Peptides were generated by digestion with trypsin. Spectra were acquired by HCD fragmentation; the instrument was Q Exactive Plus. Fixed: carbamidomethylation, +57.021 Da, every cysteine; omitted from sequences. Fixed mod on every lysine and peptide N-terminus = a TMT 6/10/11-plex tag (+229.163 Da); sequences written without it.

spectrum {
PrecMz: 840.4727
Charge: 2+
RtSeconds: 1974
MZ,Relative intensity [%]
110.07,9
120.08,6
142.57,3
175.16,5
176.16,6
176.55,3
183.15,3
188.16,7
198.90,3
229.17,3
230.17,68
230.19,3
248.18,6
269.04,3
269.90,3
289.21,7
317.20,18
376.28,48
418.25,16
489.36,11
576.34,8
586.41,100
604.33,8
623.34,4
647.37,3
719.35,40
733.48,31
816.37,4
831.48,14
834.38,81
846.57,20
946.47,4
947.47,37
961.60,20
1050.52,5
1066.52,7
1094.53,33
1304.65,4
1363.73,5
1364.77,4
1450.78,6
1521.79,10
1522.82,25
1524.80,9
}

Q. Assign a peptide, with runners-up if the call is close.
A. STWDDIFPLK
ID confidence: very high, 99%
Alternative assignments: none in contention

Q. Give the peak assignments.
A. 376.28 = y1, 489.36 = y2, 586.41 = y3, 733.48 = y4, 846.57 = y5, 961.60 = y6, 1363.73 = y9, 317.20 = b1, 418.25 = b2, 604.33 = b3, 719.35 = b4, 834.38 = b5, 947.47 = b6, 1094.53 = b7, 623.34 = y8-NH3 2+, 816.37 = b5-H2O, 289.21 = a1, 576.34 = a3, 120.08 = imm. F, 230.17 = intact tag

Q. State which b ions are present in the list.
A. b1, b2, b3, b4, b5, b6 and b7.

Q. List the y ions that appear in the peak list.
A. y1, y2, y3, y4, y5, y6 and y9.

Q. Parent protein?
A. Pre-mRNA cleavage complex 2 protein Pcf11 (PCF11, A0A8V0Y3A9), residues 119 to 128.